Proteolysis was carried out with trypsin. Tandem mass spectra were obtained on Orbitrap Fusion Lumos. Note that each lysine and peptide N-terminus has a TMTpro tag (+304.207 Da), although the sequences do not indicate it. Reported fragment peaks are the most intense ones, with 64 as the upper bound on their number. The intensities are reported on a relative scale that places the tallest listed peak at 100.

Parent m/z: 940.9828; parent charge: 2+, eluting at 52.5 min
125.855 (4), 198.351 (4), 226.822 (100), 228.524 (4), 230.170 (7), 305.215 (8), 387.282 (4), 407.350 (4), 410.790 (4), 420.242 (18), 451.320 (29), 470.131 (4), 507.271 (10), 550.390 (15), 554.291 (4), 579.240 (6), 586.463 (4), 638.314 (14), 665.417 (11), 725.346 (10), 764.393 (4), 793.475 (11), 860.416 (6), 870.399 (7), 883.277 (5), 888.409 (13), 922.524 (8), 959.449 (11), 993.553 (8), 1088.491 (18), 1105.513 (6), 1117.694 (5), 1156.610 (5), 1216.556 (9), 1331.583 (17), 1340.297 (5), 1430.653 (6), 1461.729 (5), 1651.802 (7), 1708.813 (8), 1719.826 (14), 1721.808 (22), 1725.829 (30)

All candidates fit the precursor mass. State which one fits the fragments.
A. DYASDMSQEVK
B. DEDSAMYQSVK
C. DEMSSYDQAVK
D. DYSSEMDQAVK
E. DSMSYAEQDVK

The answer is E. Matching b and y ions: 6 for A, 6 for B, 6 for C, 6 for D and 18 for E.

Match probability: 0.99
Fragment annotation:
451.32 y1
1088.49 b7
420.24 b1
1331.58 b9
550.39 y2
638.31 b3
888.41 b5
793.48 y4
959.45 b6
665.42 y3
507.27 b2
725.35 b4
1216.56 b8
993.55 y6
922.52 y5
305.22 whole tag
870.40 b5-H2O
860.42 a5
1430.65 b10
1156.61 y7
1461.73 y10